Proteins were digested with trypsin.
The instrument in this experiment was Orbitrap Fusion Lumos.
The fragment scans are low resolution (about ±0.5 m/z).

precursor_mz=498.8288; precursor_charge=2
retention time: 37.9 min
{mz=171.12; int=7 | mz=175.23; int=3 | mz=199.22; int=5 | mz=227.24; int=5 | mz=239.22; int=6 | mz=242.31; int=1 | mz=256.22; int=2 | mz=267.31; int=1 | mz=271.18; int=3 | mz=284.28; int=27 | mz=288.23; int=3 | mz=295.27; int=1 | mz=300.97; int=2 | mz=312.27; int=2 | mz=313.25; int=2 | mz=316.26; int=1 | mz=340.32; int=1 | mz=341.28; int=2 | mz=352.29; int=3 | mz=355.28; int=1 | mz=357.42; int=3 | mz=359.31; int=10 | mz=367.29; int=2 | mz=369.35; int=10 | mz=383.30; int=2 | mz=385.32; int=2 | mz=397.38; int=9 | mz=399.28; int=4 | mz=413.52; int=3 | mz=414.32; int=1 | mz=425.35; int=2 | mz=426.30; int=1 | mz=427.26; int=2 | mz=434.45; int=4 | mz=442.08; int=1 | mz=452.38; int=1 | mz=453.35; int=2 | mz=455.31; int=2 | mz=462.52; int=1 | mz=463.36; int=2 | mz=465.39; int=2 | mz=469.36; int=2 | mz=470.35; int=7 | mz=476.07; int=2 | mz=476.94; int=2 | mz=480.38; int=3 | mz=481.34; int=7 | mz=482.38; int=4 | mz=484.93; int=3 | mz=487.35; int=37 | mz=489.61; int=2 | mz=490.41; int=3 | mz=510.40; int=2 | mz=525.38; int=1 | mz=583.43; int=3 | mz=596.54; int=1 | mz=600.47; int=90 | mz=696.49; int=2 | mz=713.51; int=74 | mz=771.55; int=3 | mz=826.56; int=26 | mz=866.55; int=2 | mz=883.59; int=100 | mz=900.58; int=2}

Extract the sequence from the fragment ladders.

The precursor ion (m/z 498.8288, charge 2+) has a neutral mass of 995.643 Da.

y series from the C-terminal end, starting value H2O + H+ (19.018):
y1 175.23: +156.21 = R
y2 288.23: +113.00 = L/I
y3 359.31: +71.08 = A
y4 487.35: +128.04 = K/Q
y5 600.47: +113.12 = L/I
y6 713.51: +113.04 = L/I
y7 826.56: +113.05 = L/I
y8 883.59: +57.03 = G
What remains between the final y ion and the whole peptide (MH+)? 113.06 = L/I

Stepping through the b ions from the N-terminus, beginning from a proton (1.007):
b2 171.12: +170.11 = tentatively A + V, or G + L/I, order unknown
b3 284.28: +113.16 = L/I
b4 397.38: +113.10 = L/I

We match the spectrum to IGLLLQALR, calculated mass 995.649 Da. The steps do not tell L from I or K from Q, so the letters chosen there are not shown by the ladders.

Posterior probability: 90%
Marked peaks:
ion	m/z
y_1	175.23
y_2	288.23
y_3	359.31
y_4	487.35
y_5	600.47
y_6	713.51
y_6++	357.42
y_7	826.56
y_8	883.59
b_2	171.12
b_3	284.28
b_4	397.38
y_2-NH3	271.18
y_3-H2O	341.28
y_4-H2O	469.36
y_4-NH3	470.35
y_5-NH3	583.43
y_6-NH3	696.49
y_8-NH3	866.55
a_4	369.35